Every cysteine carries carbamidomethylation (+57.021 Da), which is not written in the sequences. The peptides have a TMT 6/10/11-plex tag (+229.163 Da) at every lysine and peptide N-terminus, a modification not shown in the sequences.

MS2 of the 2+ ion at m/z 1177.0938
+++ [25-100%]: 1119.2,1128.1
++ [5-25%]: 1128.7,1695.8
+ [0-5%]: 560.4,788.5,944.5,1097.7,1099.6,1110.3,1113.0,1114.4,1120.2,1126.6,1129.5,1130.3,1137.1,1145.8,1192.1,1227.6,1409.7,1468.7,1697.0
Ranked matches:
#1 GEATAERPGEAAVASS[Phospho]PSK: 0.75
#2 GEATAERPGEAAVAS[Phospho]SPSK: 0.10
The site of the modification is ambiguous.
Protein match: Myristoylated alanine-rich C-kinase substrate (Marcks, P26645)
Species: Mus musculus
Precursor neutral mass: 2352.173 Da
Annotated peaks for the first candidate:
  560.4 y3
  1126.6 y9
  1409.7 y12
  1227.6 b10
  1468.7 b13
  1695.8 b16-H3PO4
  1128.1 prec-H3PO4^2

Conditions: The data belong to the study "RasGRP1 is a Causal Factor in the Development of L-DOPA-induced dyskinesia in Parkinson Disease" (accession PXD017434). The material is from Mus musculus. Experimental condition: material: striatum; treatment: L-DOPA; extract: phosphopeptide enrichment (Fe-NTA). Enzyme used for proteolysis: trypsin. Acquisition details: instrument Orbitrap Fusion, fragmentation CID. Fragment masses are of low resolution, good to about 0.5 m/z.